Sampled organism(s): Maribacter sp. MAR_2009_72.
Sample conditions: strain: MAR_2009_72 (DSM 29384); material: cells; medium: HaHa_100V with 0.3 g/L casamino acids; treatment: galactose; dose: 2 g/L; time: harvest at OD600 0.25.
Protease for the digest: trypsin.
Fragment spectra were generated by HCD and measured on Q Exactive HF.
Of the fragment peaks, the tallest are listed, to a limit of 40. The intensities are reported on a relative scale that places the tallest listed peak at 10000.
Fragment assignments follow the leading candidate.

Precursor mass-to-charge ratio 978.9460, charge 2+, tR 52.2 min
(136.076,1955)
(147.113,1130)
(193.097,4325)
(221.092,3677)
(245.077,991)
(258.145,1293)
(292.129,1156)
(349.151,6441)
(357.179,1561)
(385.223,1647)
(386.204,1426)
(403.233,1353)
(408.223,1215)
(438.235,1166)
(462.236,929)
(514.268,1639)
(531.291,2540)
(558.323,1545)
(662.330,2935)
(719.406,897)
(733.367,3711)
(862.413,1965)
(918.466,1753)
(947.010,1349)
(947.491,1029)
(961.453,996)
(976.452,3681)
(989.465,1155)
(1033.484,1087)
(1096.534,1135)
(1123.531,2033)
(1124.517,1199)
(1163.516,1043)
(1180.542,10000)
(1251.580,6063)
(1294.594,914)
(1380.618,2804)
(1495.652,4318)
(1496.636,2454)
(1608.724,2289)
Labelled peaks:
1180.542	y10
349.151	b3
1251.580	y11
193.097	a2
1495.652	y13
733.367	y6
976.452	y8
221.092	b2
662.330	y5
1380.618	y12
531.291	y4
1608.724	y14
1123.531	y9
862.413	y7
136.076	imm(Y)
385.223	y3-H2O
514.268	y4-NH3
357.179	internal QLD
386.204	y3-NH3
403.233	y3
258.145	y2-NH3
292.129	internal YQ
147.113	y1
1163.516	y10-NH3
245.077	internal DE
462.236	b4
Peptide matches:
1. GYQLDEAGFNEAMQQQK (0.99)
Error: +4.7 ppm; Share of listed intensity explained: 80%; Cleavages seen: 14 of 16; Observed mass: 1955.877 Da; Order taken from the database: G1-Y2